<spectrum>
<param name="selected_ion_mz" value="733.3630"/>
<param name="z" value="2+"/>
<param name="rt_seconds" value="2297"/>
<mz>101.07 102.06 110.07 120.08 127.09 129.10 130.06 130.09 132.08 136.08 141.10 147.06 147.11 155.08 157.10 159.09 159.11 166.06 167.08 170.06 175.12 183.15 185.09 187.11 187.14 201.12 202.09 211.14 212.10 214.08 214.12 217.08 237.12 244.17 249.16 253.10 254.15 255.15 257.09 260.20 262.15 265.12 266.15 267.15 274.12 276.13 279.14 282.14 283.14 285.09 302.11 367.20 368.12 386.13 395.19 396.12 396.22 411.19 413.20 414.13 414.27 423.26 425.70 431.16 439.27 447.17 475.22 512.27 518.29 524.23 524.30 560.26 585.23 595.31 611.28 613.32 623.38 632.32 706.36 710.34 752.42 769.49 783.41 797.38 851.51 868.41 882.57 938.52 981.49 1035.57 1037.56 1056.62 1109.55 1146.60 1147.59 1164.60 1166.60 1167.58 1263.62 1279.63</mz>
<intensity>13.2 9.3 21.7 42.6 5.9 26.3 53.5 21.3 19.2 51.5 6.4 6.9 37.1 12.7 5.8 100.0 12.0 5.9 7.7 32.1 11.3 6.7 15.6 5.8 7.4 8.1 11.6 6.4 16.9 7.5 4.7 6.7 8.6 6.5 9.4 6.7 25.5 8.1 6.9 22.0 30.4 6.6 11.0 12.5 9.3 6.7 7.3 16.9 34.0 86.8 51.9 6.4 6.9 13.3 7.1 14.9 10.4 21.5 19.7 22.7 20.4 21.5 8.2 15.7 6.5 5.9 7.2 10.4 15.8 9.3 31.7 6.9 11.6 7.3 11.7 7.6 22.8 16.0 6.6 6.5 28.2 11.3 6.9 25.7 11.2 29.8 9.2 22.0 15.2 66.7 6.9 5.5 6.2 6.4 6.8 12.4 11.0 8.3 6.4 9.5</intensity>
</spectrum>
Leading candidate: WDEPSVEVTYLK, 99%
Chemical formula: C68H100N14O22; Matched intensity: 37%; Backbone bonds with an ion: 10 of 11; Source protein: Protein canopy homolog 4 (CNPY4, Q8N129); Observed mass: 1464.711 Da
Annotation:
159.09 imm W
1035.57 y_9+
302.11 b_2+
136.08 imm Y
147.11 y_1+
524.30 y_4+
752.42 y_6+
129.10 y_1-H2O+
623.38 y_5+
260.20 y_2+
938.52 y_8+
423.26 y_3+
130.09 y_1-NH3+
413.20 internal EPSV
518.29 y_9++
431.16 b_3+
1164.60 y_10+
1279.63 y_11+
274.12 a_2+
102.06 imm E
613.32 internal PSVEVT
1147.59 y_10-NH3+
1146.60 y_10-H2O+

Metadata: Source organism: Homo sapiens. The sample: run type: fraction series; strain: MHCC97H; material: cells; health: hepatocellular carcinoma; method: Q Exactive, data-dependent LC-MS/MS. Fragmentation type: HCD.